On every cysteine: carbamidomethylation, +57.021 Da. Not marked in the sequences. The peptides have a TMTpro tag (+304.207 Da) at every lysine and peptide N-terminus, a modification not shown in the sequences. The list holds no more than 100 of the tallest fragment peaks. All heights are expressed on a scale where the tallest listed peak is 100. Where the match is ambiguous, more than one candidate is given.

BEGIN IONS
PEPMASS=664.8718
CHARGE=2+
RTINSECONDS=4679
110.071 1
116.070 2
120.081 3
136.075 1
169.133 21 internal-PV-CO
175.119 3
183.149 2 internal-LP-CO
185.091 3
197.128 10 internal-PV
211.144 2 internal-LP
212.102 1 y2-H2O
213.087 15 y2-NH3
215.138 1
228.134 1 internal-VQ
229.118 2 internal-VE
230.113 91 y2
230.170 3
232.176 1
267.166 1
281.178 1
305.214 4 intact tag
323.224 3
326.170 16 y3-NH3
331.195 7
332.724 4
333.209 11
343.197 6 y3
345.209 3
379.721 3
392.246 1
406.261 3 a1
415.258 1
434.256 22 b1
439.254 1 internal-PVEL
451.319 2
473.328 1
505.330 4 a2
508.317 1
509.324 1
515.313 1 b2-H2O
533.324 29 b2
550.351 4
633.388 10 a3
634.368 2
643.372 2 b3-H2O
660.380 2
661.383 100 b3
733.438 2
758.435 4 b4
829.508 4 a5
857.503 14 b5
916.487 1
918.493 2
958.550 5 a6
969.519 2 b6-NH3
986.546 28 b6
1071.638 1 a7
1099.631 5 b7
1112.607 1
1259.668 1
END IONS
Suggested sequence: EVQPVELPN (firm)
Calculated mass: 1327.7308 Da
Precursor error: -1.3 ppm
Bond coverage: 7 of 8
Source protein: Serum paraoxonase/arylesterase 1 (PON1, P27169)
Residues: 33-41
Specificity: one end was not made by the enzyme

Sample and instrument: The specimen is from Homo sapiens. Proteins were digested with trypsin. Data were collected with HCD fragmentation on Orbitrap Exploris 480.